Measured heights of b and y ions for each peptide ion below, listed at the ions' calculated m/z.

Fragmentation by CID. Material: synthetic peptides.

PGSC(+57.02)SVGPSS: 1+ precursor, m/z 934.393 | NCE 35
347.156	5	y(4)
402.144	19	b(4)
446.225	8	y(5)
489.176	9	b(5)
533.257	6	y(6)
588.245	33	b(6)
645.266	17	b(7)
693.287	7	y(7)
742.319	20	b(8)
780.319	8	y(8)
829.351	100	b(9)
837.341	4	y(9)

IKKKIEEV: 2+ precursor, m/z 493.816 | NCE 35
242.186	18	b(2)
247.129	3	y(2)
370.281	7	b(3)
370.755	7	b(6)++
376.171	3	y(3)
435.276	65	b(7)++
437.274	39	y(7)++
611.460	10	b(5)
617.350	17	y(5)
740.503	17	b(6)
745.445	100	y(6)
869.545	4	b(7)
873.540	6	y(7)

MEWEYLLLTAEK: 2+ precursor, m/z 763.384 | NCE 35
261.090	19	b(2)
276.155	4	y(2)
347.193	25	y(3)
447.170	18	b(3)
448.240	100	y(4)
475.781	5	y(8)++
561.324	74	y(5)
576.212	29	b(4)
633.342	36	y(10)++
674.408	68	y(6)
697.864	2	y(11)++
739.276	26	b(5)
787.492	49	y(7)
852.360	30	b(6)
950.556	73	y(8)
965.444	49	b(7)
1078.528	66	b(8)
1079.598	87	y(9)
1179.575	18	b(9)
1250.613	2	b(10)
1265.678	78	y(10)
1379.655	9	b(11)
1394.720	4	y(11)

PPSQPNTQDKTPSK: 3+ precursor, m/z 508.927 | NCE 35
147.113	1	y(1)
195.113	4	b(2)
216.626	1	y(4)++
234.145	4	y(2)
280.674	9	y(5)++
282.145	5	b(3)
331.198	15	y(3)
402.217	2	y(7)++
410.203	31	b(4)
432.245	19	y(4)
452.740	16	y(8)++
547.267	2	b(10)++
558.288	25	y(10)++
560.340	15	y(5)
597.791	16	b(11)++
621.299	16	b(6)
622.318	9	y(11)++
646.318	4	b(12)++
665.833	20	y(12)++
675.367	36	y(6)
689.833	20	b(13)++
714.360	100	y(13)++
722.347	7	b(7)
803.426	7	y(7)
850.405	5	b(8)
904.473	4	y(8)
965.432	11	b(9)
1093.527	1	b(10)
1115.569	5	y(10)

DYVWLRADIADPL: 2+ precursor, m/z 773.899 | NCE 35
229.155	20	y(2)
279.098	1	b(2)
344.182	12	y(3)
378.166	4	b(3)
415.219	11	y(4)
417.219	3	b(6)++
492.280	3	y(9)++
510.251	3	b(8)++
528.303	12	y(5)
564.245	7	b(4)
566.793	5	b(9)++
585.319	7	y(10)++
602.311	5	b(10)++
634.854	15	y(11)++
643.330	100	y(6)
659.825	44	b(11)++
677.329	12	b(5)
714.367	12	y(7)
833.430	9	b(6)
870.468	7	y(8)
904.468	7	b(7)
983.552	5	y(9)
1019.495	17	b(8)
1132.579	29	b(9)
1169.631	8	y(10)
1203.616	33	b(10)
1268.700	4	y(11)
1318.643	61	b(11)

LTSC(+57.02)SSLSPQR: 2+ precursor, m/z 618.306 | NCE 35
175.119	2	y(1)
215.139	7	b(2)
303.178	3	y(2)
344.193	1	y(6)++
400.230	80	y(3)
462.202	8	b(4)
467.724	6	y(8)++
487.262	84	y(4)
511.240	53	y(9)++
549.234	4	b(5)
561.764	18	y(10)++
600.346	100	y(5)
636.266	5	b(6)
687.378	28	y(6)
749.350	18	b(7)
774.410	32	y(7)
836.382	18	b(8)
933.435	1	b(9)
934.441	16	y(8)
1021.473	39	y(9)
1061.493	5	b(10)
1122.521	1	y(10)

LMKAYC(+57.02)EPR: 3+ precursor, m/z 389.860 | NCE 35
245.132	4	b(2)
272.172	19	y(2)
281.126	2	y(4)++
362.658	2	y(5)++
401.214	4	y(3)
448.704	4	b(7)++
462.224	77	y(7)++
527.744	100	y(8)++
561.245	3	y(4)
607.327	1	b(5)
795.345	3	y(6)

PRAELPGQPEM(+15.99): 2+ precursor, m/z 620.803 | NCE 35
254.161	1	b(2)
295.096	2	y(2)
392.149	73	y(3)
425.233	2	b(8)++
454.241	9	b(4)
473.759	2	b(9)++
520.207	1	y(4)
538.280	9	b(10)++
567.325	64	b(5)
664.378	3	b(6)
674.281	50	y(6)
721.399	4	b(7)
787.365	4	y(7)
849.458	100	b(8)
1075.553	7	b(10)

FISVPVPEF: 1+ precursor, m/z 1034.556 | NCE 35
392.182	86	y(3)
447.260	3	b(4)
544.313	3	b(5)
588.303	100	y(5)
643.381	20	b(6)
687.371	6	y(6)
774.403	10	y(7)
869.477	3	b(8)

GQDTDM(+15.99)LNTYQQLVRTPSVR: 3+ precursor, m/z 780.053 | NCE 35
301.114	2	b(3)
358.214	2	y(6)++
402.162	2	b(4)
407.748	2	y(7)++
458.272	3	y(4)
464.290	3	y(8)++
517.189	3	b(5)
528.320	5	y(9)++
559.320	2	y(5)
592.349	8	y(10)++
664.224	3	b(6)
673.881	14	y(11)++
715.421	6	y(6)
724.404	18	y(12)++
814.489	1	y(7)
837.968	29	y(14)++
890.420	2	b(15)++
891.351	2	b(8)
911.486	31	y(15)++
927.573	3	y(8)
940.944	2	b(16)++
968.999	36	y(16)++
989.470	2	b(17)++
992.399	1	b(9)
1019.523	36	y(17)++
1055.632	3	y(9)
1077.036	100	y(18)++
1082.521	2	b(19)++